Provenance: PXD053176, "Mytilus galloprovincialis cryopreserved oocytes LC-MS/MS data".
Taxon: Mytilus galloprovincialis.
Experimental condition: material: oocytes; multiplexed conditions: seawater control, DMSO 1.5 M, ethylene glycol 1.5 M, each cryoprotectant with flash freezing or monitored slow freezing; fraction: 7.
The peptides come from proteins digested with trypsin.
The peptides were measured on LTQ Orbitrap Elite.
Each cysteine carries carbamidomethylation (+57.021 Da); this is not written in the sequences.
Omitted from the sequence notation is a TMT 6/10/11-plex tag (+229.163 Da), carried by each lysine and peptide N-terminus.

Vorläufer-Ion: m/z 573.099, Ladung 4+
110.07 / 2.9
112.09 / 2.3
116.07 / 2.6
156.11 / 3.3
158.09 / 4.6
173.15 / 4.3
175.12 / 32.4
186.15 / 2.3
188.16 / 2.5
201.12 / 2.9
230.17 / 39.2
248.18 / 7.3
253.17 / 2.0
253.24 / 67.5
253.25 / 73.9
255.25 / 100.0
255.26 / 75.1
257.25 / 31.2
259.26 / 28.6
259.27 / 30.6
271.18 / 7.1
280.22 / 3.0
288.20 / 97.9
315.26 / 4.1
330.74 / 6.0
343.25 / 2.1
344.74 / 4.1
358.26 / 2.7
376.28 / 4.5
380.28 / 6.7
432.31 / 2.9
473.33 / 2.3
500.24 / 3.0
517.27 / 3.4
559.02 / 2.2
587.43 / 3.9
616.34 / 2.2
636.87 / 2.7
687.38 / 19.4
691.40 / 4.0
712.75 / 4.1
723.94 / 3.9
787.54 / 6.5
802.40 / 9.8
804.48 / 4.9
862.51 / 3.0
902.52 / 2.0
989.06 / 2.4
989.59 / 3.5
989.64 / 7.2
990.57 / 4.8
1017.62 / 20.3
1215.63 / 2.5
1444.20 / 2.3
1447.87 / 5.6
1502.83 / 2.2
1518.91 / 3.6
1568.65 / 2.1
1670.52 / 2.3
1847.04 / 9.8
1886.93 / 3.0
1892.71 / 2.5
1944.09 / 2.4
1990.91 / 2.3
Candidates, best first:
1. KTVTEIKDAVNDLR	99%
PTMs: only the fixed ones; Chemical formula: C92[13C]12H180N23[15N]3O30; Calculated monoisotopic mass: 2288.3672 Da; Share of listed intensity explained: 33%; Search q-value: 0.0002; From protein: VWFD domain-containing protein (MGAL_10B075027, A0A8B6DL53); Residues: 729-742; Species: Mytilus galloprovincialis
Ions assigned:
110.07 / 2.9 [unknown]
112.09 / 2.3 [imm R-NH3]
116.07 / 2.6 [unknown]
156.11 / 3.3 [unknown]
158.09 / 4.6 [y1-NH3+]
173.15 / 4.3 [unknown]
175.12 / 32.4 [y1+]
186.15 / 2.3 [unknown]
188.16 / 2.5 [unknown]
201.12 / 2.9 [unknown]
230.17 / 39.2 [tag ion]
248.18 / 7.3 [unknown]
253.17 / 2.0 [unknown]
253.24 / 67.5 [unknown]
253.25 / 73.9 [unknown]
255.25 / 100.0 [unknown]
255.26 / 75.1 [unknown]
257.25 / 31.2 [unknown]
259.26 / 28.6 [unknown]
259.27 / 30.6 [unknown]
271.18 / 7.1 [y2-NH3+]
280.22 / 3.0 [unknown]
288.20 / 97.9 [y2+]
315.26 / 4.1 [unknown]
330.74 / 6.0 [unknown]
343.25 / 2.1 [unknown]
344.74 / 4.1 [b2++]
358.26 / 2.7 [unknown]
376.28 / 4.5 [unknown]
380.28 / 6.7 [unknown]
432.31 / 2.9 [unknown]
473.33 / 2.3 [unknown]
500.24 / 3.0 [y4-NH3+]
517.27 / 3.4 [y4+]
559.02 / 2.2 [unknown]
587.43 / 3.9 [b1+]
616.34 / 2.2 [y5+]
636.87 / 2.7 [y9++]
687.38 / 19.4 [y6+]
691.40 / 4.0 [unknown]
712.75 / 4.1 [unknown]
723.94 / 3.9 [unknown]
787.54 / 6.5 [b3+]
802.40 / 9.8 [y7+]
804.48 / 4.9 [unknown]
862.51 / 3.0 [unknown]
902.52 / 2.0 [unknown]
989.06 / 2.4 [unknown]
989.59 / 3.5 [unknown]
989.64 / 7.2 [a5+]
990.57 / 4.8 [unknown]
1017.62 / 20.3 [b5+]
1215.63 / 2.5 [unknown]
1444.20 / 2.3 [unknown]
1447.87 / 5.6 [unknown]
1502.83 / 2.2 [y11+]
1518.91 / 3.6 [unknown]
1568.65 / 2.1 [unknown]
1670.52 / 2.3 [unknown]
1847.04 / 9.8 [unknown]
1886.93 / 3.0 [unknown]
1892.71 / 2.5 [unknown]
1944.09 / 2.4 [unknown]
1990.91 / 2.3 [unknown]